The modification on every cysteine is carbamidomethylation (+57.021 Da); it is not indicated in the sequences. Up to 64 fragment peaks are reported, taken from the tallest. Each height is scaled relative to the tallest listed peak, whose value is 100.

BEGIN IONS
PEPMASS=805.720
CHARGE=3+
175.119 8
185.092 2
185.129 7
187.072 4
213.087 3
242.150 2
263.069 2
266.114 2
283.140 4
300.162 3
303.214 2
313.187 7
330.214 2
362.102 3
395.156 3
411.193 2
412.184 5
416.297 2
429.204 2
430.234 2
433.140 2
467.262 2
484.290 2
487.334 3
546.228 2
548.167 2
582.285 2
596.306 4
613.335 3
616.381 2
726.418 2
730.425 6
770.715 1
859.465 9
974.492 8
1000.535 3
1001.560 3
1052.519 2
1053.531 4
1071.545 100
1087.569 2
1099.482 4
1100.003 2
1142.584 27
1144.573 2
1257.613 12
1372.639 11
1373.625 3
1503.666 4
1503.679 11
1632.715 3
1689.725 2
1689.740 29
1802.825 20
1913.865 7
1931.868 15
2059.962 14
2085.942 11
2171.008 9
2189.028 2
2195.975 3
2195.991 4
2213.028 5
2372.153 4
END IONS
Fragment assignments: 175.119 = y1, 185.092 = PD-CO internal, 185.129 = b2, 187.072 = GE internal, 213.087 = PD internal, 242.150 = IQ internal, 303.214 = y2, 313.187 = b3, 362.102 = MDD internal, 416.297 = y3, 430.234 = y7 2+, 433.140 = GEMD internal, 467.262 = b4-NH3, 484.290 = b4, 487.334 = y4, 596.306 = b5-NH3, 613.335 = b5, 616.381 = y5, 726.418 = b6, 730.425 = y6, 859.465 = y7, 974.492 = y8, 1053.531 = y9-H2O, 1071.545 = y9, 1142.584 = y10, 1257.613 = y11, 1372.639 = y12, 1503.679 = y13, 1632.715 = y14, 1689.740 = y15, 1802.825 = y16, 1913.865 = y17-H2O, 1931.868 = y17, 2085.942 = y18-NH3, 2213.028 = y19-H2O
Match: AIQK[+43.0058]ELGEMDDAPDENEALKR [good, 90%]
Mods: carbamylation on K4
Chemical formula: C99H163N29O39S
Share of listed intensity explained: 78%
Backbone bonds with an ion: 19 of 20
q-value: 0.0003
Order not fixed by the main ion series: A1-I2

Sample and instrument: Taxonomy: Enterobacter cloacae. The proteins underwent trypsin digestion. Instrument of acquisition: Q Exactive Plus. Fragment peaks have been charge-reduced to 1+ wherever their charge could be determined.